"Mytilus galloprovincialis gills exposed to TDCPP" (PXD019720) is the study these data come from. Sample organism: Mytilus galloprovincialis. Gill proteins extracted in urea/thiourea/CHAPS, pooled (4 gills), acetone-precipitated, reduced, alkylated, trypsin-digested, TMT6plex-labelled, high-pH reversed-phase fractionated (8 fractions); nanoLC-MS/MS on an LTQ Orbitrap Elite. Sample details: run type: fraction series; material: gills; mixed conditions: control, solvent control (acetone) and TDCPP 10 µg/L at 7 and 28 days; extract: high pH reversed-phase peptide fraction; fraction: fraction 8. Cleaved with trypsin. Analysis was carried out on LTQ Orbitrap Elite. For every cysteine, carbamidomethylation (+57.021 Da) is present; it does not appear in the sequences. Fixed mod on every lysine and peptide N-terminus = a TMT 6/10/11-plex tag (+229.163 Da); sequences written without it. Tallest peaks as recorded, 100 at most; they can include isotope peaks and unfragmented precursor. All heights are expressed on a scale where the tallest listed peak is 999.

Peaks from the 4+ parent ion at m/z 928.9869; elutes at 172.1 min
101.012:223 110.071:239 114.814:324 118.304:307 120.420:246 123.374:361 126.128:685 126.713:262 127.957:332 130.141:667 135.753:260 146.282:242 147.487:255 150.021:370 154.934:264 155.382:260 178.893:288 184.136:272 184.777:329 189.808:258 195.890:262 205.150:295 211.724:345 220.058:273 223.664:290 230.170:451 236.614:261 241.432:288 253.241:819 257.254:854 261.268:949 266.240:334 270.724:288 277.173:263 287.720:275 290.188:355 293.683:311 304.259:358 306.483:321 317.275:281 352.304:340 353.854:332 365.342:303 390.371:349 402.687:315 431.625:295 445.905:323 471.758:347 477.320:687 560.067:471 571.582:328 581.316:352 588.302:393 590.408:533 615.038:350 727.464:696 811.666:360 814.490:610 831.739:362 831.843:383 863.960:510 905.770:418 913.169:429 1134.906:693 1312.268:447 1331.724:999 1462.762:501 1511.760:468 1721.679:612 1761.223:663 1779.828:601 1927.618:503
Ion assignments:
m/z 477.320: y2 +TK
m/z 590.408: y3 +L
m/z 727.464: y4 +H
m/z 814.490: y5 +S
m/z 1331.724: y9
m/z 1462.762: y10 +M
m/z 110.071: H immonium
m/z 230.170: intact tag
m/z 126.128: reporter ion
m/z 130.141: reporter ion
Peptide: VGMGYKPNFPNSGDVTQMPCFISHLTK - about even
Observed mass: 3711.918 Da